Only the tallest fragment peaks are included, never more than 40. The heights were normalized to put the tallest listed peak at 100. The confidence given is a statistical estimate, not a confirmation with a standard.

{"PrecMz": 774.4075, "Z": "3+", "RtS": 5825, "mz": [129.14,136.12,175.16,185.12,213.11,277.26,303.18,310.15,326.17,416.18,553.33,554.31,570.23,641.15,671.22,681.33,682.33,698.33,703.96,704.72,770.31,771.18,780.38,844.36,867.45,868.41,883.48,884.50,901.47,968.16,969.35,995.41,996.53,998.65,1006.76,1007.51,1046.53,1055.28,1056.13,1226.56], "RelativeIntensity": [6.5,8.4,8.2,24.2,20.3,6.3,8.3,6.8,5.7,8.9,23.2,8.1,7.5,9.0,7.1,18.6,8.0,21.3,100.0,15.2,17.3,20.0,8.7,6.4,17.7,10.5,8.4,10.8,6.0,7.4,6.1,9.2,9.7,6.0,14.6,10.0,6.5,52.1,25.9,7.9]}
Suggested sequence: IVPPDLFAELCQQSVQHLQR
Match confidence: very strong, 99%
Other possibilities: none
Mods: none
Chemical formula: C103H165N29O30S
Calculated monoisotopic mass: 2320.1998 Da
Bond coverage: 13 of 19
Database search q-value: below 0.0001
Measured neutral mass: 2320.201 Da
Identified fragments: 703.96 -> y18 3+, 1055.28 -> y18 2+, 185.12 -> a2, 553.33 -> y4, 213.11 -> b2, 771.18 -> b14 2+, 681.33 -> y5, 867.45 -> y7, 770.31 -> y13 2+, 1006.76 -> y17 2+, 868.41 -> y7 isotope, 995.41 -> y8, 416.18 -> y3, 780.38 -> y6, 303.18 -> y2, 175.16 -> y1, 554.31 -> y4 isotope, 682.33 -> y5 isotope, 1226.56 -> y10, 671.22 -> y17 3+, 310.15 -> b3, 844.36 -> y14 2+, 277.26 -> y4 2+

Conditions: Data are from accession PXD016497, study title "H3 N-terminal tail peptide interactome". The sample was taken from Xenopus laevis. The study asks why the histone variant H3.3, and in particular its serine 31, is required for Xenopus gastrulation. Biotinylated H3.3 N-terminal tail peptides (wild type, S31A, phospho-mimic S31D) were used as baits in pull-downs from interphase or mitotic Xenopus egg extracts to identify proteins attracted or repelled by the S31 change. The sample: material: egg extract; extract: biotinylated H3.3 N-terminal tail peptide pull-down, streptavidin beads. The protease used was trypsin. Instrument = Orbitrap Fusion; fragmentation = HCD. Fragment tolerance: 0.5 m/z.